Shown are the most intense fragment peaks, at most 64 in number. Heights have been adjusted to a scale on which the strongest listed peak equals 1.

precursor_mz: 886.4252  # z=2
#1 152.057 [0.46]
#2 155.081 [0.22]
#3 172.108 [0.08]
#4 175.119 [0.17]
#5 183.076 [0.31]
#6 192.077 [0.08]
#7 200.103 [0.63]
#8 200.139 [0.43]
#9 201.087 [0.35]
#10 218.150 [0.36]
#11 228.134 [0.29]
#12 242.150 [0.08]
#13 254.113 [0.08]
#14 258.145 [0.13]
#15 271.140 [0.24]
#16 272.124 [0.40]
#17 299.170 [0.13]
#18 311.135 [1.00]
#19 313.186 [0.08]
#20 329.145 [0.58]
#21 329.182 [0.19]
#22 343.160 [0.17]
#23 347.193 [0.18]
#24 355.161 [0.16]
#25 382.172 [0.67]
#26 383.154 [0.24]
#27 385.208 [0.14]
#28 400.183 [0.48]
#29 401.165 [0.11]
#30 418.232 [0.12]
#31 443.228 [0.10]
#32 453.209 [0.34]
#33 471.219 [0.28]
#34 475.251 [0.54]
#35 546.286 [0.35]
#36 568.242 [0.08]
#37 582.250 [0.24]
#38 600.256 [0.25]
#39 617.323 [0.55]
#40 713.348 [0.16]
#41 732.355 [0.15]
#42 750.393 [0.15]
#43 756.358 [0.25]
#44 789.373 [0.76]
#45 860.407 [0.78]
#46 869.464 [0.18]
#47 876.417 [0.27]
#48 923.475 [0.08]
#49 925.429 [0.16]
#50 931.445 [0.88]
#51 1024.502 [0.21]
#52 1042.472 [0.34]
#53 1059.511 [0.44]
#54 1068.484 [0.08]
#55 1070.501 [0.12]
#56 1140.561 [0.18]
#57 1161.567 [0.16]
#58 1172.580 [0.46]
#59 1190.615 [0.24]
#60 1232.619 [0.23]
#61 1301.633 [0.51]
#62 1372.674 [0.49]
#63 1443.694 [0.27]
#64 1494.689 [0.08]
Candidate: EAQAAELQAAGDAAGAEAK
Confidence in the match: firm, 99%
Mods: none
Molecular formula: C72H118N22O30
Mass error: -1.5 ppm
Intensity explained: 77%
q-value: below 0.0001
Protein: Glycine betaine/proline ABC transporter, permease protein, putative (SPOA0233, Q5LKZ6)
Protein positions: 107-125
Precursor neutral mass: 1770.836 Da
Order taken from the database: E1-A2, A18-K19
Ions assigned: y2 (218.150); y3 (347.193); y4 (418.232); y5 (475.251); y6 (546.286); y7 (617.323); y8 (732.355); y9 (789.373); y10 (860.407); y11 (931.445); y12 (1059.511); y13 (1172.580); y14 (1301.633); y15 (1372.674); y16 (1443.694); b2 (201.087); b3 (329.145); b4 (400.183); b5 (471.219); b6 (600.256); b7 (713.348); y2-H2O (200.139); y3-H2O (329.182); y12-NH3 (1042.472); b2-H2O (183.076); b3-H2O (311.135); b4-H2O (382.172); b4-NH3 (383.154); b5-H2O (453.209); b6-H2O (582.250); a5 (443.228); internal AQ-CO (172.108); internal AQ (200.103); internal LQ (242.150); internal AAE-H2O (254.113); internal AQA (271.140); internal AAE (272.124); internal LQA (313.186); internal AAEL (385.208)

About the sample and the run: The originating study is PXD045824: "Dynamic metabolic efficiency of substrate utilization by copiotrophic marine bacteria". Species listed for the study: Alteromonas macleodii and Ruegeria pomeroyi DSS-3. Sample conditions: strain: DSS-3; material: cells; medium: glucose + acetate. Enzymatic digestion was performed using trypsin. Mass spectrometer used: Orbitrap Fusion.